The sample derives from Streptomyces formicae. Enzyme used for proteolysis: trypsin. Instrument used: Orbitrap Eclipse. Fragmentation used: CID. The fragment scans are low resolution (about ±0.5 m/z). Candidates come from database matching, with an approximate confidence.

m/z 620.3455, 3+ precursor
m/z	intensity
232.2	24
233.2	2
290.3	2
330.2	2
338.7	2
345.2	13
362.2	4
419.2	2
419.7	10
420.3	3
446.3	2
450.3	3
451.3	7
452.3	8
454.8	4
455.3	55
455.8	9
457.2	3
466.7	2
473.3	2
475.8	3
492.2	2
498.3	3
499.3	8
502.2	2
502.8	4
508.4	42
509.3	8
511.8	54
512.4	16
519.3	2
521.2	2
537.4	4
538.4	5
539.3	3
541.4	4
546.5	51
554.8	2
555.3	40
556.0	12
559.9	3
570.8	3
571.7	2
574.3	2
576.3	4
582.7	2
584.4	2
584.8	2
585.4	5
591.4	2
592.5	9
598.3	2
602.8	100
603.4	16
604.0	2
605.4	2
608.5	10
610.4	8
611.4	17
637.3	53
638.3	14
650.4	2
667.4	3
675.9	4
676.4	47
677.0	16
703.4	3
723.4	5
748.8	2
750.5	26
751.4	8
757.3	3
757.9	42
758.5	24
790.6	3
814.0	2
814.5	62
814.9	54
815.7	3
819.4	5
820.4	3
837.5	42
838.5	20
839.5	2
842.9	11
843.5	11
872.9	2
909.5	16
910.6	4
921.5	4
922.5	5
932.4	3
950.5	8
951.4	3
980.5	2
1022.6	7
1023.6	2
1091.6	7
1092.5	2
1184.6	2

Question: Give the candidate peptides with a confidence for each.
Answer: (+304.21)-SFALDALSLEYLGR (prob. 0.99)

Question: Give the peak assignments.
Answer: 232.2 y2+, 345.2 y3+, 508.4 y4+, 637.3 y5+, 750.5 y6+, 837.5 y7+, 950.5 y8+, 475.8 y8++, 610.4 b3+, 723.4 b4+, 909.5 b6+, 455.3 b6++, 1022.6 b7+, 555.3 b8++, 676.4 b10++, 757.9 b11++, 814.5 b12++, 842.9 b13++, 819.4 y7-H2O+, 1091.6 b8-H2O+, 546.5 b8-H2O++, 602.8 b9-H2O++, 511.8 b7++ or y9++, 509.3 y4+ 13C, 638.3 y5+ 13C, 751.4 y6+ 13C, 910.6 b6+ 13C, 951.4 y8+ 13C, 1023.6 b7+ 13C, 1092.5 b8-H2O+ 13C